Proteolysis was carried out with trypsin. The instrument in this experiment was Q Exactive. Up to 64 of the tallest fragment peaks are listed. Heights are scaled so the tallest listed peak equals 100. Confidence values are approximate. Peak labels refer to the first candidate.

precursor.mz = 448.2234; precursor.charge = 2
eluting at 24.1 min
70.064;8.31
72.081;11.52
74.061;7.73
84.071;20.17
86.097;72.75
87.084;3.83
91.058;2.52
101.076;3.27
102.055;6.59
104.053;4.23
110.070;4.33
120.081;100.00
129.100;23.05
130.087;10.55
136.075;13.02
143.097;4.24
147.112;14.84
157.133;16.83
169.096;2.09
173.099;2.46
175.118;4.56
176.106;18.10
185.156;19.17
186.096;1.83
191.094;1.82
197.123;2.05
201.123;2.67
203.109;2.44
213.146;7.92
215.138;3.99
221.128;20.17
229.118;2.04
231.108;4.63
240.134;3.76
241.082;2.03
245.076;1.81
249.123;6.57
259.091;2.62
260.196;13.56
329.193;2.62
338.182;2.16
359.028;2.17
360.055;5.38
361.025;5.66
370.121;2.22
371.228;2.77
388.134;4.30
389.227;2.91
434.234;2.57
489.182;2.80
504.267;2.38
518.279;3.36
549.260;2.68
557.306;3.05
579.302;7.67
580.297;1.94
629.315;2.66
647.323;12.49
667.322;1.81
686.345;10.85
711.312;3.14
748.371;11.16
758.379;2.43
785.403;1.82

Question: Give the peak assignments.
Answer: 147.112 y1, 260.196 y2, 518.279 y4, 647.323 y5, 748.371 y6, 249.123 b2, 130.087 y1-NH3, 371.228 y3-H2O, 629.315 y5-H2O, 221.128 a2, 241.082 internal EE-H2O, 259.091 internal EE, 370.121 internal EEE-H2O, 388.134 internal EEE, 489.182 internal TEEE, 74.061 immonium T, 86.097 immonium L/I, 102.055 immonium E, 120.081 immonium F

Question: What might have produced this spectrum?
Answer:
- FTEEEIK [0.98]

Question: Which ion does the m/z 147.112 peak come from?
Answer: The ion y1 gives the peak at m/z 147.112; it corresponds to the last residue (K), charge 1+.

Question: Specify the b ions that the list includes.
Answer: b2.

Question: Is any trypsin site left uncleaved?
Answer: Missed sites: 0.

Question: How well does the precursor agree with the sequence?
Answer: Theoretical m/z = 448.2240, thus error = -1.4 ppm.